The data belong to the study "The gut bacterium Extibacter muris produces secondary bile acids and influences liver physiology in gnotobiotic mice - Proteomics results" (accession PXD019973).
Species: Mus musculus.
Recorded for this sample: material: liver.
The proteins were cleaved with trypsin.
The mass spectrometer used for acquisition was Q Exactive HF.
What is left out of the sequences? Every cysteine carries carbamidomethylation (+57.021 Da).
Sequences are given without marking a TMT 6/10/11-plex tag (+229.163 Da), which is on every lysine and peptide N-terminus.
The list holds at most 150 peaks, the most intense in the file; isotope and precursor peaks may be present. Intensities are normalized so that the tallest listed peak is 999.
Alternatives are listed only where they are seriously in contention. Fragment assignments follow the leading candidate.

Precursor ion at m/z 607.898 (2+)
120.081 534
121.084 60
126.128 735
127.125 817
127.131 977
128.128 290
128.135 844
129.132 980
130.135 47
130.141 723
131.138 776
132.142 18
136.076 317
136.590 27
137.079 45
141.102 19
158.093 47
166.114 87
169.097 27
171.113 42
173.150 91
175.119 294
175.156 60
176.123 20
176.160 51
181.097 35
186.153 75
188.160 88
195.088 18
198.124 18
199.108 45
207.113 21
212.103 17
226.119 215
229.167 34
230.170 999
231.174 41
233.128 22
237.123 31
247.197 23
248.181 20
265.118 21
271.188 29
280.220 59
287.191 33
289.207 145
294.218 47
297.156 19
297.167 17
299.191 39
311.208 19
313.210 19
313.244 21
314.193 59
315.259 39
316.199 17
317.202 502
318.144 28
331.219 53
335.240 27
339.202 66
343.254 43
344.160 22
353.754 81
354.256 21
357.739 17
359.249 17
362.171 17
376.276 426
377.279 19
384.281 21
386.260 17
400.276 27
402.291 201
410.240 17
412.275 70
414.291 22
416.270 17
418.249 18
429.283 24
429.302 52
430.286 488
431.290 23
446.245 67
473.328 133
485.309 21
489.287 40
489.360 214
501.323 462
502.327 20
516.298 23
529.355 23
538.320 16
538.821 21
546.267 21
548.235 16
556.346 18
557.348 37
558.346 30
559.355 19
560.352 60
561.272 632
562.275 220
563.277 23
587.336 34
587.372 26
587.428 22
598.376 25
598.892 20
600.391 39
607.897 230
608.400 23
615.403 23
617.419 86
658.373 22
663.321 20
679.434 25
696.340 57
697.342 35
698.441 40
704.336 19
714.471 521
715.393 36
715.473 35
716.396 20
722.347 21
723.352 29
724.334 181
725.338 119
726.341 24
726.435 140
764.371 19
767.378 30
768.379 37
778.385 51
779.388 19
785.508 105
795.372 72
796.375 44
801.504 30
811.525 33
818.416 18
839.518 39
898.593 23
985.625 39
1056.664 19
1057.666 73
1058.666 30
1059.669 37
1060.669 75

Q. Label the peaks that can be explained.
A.
y1: 376.28
y2: 489.36
y3: 617.42
y4: 714.47
y4 2+: 357.74
y5: 785.51
y6: 898.59
b1: 317.20
b2: 430.29
b3: 501.32
b4: 598.38
b5: 726.44
b6: 839.52
y1-NH3: 359.25
y3-NH3: 600.39
b2-H2O: 412.28
a1: 289.21
a2: 402.29
a3: 473.33
a5: 698.44
a6: 811.53
prec-H2O 2+: 598.89
prec 2+: 607.90
internal-APQ: 297.16
internal-PQI: 339.20
internal-LAPQ: 410.24
tag ion: 230.17
tag reporter: 126.13
tag reporter: 127.13
tag reporter: 127.13
tag reporter: 128.13
tag reporter: 128.14
tag reporter: 129.13
tag reporter: 130.14
tag reporter: 130.14
tag reporter: 131.14
tag reporter M+1: 132.14
tag ion M+1: 231.17
y1 M+1: 377.28
b2 M+1: 431.29
b3 M+1: 502.33
prec 2+ M+1: 608.40
y4 M+1: 715.47

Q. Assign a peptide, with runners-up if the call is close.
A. SLAPQIK
Est. probability: 0.99
Close rivals: none

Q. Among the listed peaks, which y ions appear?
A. y1, y2, y3, y4, y5 and y6.